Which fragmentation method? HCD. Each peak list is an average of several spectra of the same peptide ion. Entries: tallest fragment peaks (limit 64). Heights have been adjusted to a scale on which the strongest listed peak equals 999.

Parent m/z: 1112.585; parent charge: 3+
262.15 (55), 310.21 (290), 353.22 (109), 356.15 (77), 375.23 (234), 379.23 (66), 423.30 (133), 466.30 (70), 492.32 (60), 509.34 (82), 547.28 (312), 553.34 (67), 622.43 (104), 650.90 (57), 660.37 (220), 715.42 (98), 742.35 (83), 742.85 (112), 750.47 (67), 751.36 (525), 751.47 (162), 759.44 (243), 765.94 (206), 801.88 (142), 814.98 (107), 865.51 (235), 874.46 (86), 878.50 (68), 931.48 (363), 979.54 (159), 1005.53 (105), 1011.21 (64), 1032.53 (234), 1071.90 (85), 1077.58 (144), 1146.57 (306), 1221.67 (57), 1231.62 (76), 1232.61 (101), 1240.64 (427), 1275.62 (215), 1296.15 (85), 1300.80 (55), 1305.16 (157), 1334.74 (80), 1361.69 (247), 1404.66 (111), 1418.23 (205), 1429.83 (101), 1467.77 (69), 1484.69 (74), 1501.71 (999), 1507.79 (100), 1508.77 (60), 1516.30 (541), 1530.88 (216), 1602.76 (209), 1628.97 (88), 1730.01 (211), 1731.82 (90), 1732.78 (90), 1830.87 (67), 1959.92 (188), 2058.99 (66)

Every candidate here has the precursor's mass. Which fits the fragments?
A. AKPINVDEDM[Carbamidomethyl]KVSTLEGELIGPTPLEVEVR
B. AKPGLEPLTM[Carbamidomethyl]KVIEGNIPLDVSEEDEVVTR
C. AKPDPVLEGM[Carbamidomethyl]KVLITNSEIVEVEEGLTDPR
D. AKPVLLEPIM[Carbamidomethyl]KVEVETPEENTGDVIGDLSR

D. b and y ion matches: 2 for A, 1 for B, 0 for C and 21 for D.

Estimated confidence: 0.85
Also possible: AKPVLLEPIMK[Carbamidomethyl]VEVETPEENTGDVIGDLSR, 0.10
Marked peaks for the first candidate: 1501.71 (y14), 751.36 (y14 2+), 931.48 (y9), 547.28 (y5), 1146.57 (y11), 310.21 (int(PVL)), 759.44 (y7), 1032.53 (y10), 375.23 (y3), 660.37 (y6), 1275.62 (y12), 1602.76 (y15), 1959.92 (y18), 751.47 (b7), 801.88 (y15 2+), 423.30 (int(PVLL)), 742.85 (y14-NH3 2+), 1404.66 (y13), 622.43 (b6), 874.46 (y8), 742.35 (y14-H2O 2+), 509.34 (b5), 356.15 (int(PEE)), 1484.69 (y14-NH3), 1830.87 (y17), 2058.99 (y19), 379.23 (b4-NH3), 492.32 (b5-NH3), 262.15 (y2)